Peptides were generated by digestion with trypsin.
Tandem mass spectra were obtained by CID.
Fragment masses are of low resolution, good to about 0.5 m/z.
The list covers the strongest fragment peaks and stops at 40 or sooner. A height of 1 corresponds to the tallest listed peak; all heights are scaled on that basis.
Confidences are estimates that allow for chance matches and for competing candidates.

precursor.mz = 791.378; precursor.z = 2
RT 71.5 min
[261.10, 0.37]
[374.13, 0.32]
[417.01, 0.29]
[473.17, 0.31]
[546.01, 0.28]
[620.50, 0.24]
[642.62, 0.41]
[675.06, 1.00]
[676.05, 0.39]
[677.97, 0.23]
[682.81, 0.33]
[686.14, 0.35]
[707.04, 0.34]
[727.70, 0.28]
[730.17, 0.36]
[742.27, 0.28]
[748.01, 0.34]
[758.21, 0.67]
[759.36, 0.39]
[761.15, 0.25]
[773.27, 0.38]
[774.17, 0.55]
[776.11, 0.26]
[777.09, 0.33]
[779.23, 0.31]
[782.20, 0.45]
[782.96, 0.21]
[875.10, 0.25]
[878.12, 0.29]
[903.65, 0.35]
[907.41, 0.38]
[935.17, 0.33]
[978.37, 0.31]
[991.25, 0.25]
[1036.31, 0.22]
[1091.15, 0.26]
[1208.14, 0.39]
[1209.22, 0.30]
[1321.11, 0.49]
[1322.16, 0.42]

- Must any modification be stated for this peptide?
  Yes: cyclisation to pyroglutamate on the N-terminus and oxidation on M10.

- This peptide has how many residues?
  Number of residues: 14.

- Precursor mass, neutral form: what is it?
  Take the m/z, subtract 1.00728, multiply what remains by 2, and you get 1580.741 Da.

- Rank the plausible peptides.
  (pyro)-QFSAEEISSM(ox)VLNK - 0.99

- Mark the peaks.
  - 675.06: b6
- 782.20: precursor-18(2+)
- 676.05: b6 iso1
- 907.41: y8
- 261.10: y2
- 707.04: y6
- 374.13: y3
- 473.17: y4
- 417.01: b4
- 546.01: b5
- 1091.15: b10-18
- 776.11: y7-18
- 875.10: b8
- 1036.31: y9

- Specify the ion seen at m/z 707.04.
  It is y6 at m/z 707.04: the last 6 residues (SMVLNK), charge 1+.

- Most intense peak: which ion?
  m/z 675.06 = b6; the first 6 residues (QFSAEE), charge 1+.

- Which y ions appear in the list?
  y2, y3, y4, y6, y8 and y9.